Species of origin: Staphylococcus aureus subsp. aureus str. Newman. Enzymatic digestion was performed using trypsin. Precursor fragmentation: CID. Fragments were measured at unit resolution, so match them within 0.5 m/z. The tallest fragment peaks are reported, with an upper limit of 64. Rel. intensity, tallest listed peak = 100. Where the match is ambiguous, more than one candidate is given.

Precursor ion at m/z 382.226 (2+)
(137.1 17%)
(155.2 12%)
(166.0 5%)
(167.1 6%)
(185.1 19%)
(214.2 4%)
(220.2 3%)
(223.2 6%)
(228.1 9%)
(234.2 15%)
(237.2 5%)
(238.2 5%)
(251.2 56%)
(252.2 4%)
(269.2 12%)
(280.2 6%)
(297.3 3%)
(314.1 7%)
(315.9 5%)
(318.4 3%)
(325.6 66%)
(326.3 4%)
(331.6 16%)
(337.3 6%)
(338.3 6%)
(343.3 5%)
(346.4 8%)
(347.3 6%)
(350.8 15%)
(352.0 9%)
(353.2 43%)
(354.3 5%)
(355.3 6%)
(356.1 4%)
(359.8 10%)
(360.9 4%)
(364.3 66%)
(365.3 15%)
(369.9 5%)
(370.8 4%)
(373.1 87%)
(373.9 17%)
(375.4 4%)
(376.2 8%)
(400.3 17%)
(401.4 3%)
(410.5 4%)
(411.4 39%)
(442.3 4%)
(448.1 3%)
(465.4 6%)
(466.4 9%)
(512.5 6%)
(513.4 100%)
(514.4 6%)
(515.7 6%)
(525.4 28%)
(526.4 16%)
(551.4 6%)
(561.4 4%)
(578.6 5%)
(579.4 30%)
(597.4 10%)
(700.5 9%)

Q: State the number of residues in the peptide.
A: Residues: 7.

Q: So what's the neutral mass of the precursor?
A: 762.437 Da. Working: subtract the proton mass 1.00728 from the m/z, then multiply by 2.

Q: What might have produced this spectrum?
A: K[Label:13C(6)15N(2)]GGNFPK[Label:13C(6)15N(2)] - 90%

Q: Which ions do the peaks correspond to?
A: 155.2 [y1], 513.4 [y4], 251.2 [b3], 512.5 [b5], 137.1 [y1-H2O], 223.2 [a3], 234.2 [b3-NH3 or y2-H2O], 373.1 [precursor-H2O++], 514.4 [y4 iso1]

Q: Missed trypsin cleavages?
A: Zero.

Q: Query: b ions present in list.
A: b3 and b5.

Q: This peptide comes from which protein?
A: Uncharacterized protein (G0004_11085, A0A6B5GVN6), residues 52 to 58 (shared; other genes: 1).